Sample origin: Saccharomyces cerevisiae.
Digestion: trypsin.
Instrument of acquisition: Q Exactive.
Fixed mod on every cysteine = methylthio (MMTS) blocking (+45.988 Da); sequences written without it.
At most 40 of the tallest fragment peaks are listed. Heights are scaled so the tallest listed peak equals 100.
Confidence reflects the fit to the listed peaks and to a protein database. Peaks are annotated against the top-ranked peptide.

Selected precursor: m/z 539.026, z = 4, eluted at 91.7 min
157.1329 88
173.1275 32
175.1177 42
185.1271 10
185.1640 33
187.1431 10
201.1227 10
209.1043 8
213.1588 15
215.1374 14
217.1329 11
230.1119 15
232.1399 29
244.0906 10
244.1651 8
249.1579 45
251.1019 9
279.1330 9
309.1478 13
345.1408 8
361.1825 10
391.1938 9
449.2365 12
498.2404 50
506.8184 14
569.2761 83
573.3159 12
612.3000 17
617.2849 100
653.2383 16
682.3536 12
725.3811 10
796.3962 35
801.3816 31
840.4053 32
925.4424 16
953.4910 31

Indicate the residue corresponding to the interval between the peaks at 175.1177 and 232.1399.
The two peaks differ by 57.0222; this matches glycine (G), residue mass 57.0215.

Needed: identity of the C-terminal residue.
R (arginine).

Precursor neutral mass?
2152.075 Da, obtained as 4 × (m/z − 1.00728).

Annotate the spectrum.
y1 +R (175.1177), y2 +G (232.1399), y3 +E (361.1825), y4 +H (498.2404), y5 +A (569.2761), y6 +I (682.3536), y7 +N (796.3962), y8 +E (925.4424), y8+++ (309.1478), b2 +AL (185.1271), a2 (157.1329), int LT-CO (187.1431), int LT (215.1374), int TQ (230.1119), int QD (244.0906), int TQD (345.1408)

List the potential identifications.
* ALTQDVKEETLENIAHEGR	high, 99%

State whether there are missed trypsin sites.
The missed-cleavage count is 1, with no cut after K7.

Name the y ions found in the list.
y1, y2, y3, y4, y5, y6, y7 and y8.

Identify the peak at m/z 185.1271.
It is b2 at m/z 185.1271: the first 2 residues (AL), charge 1+.